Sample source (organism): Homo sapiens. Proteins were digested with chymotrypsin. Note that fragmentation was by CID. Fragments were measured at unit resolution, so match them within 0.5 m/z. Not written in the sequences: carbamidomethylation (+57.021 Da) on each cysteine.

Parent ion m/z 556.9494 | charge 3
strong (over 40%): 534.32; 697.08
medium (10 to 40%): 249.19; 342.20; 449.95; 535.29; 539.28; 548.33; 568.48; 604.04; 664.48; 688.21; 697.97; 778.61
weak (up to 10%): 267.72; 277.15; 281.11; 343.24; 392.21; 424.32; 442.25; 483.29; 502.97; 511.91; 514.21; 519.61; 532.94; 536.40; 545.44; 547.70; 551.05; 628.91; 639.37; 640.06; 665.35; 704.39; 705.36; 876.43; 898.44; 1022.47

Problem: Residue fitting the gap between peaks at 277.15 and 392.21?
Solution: Difference 115.06, in line with aspartate (D) (residue mass 115.03).

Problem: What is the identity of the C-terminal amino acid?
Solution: Phenylalanine, symbol F.

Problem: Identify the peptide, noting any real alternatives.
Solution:
* IYDASSRATGIPDRF, probability 99%

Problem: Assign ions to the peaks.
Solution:
ion	m/z
y4	534.32
y4^2	267.72
y6	704.39
y8	876.43
y11^2	604.04
y12^2	639.37
y13^2	697.08
y14^2	778.61
b2	277.15
b3	392.21
b9^2	483.29
b10	1022.47
b10^2	511.91
b11^2	568.48
a2	249.19
y4 M+1	535.29
y6 M+1	705.36

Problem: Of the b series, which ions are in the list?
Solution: b2, b3, b9, b10 and b11.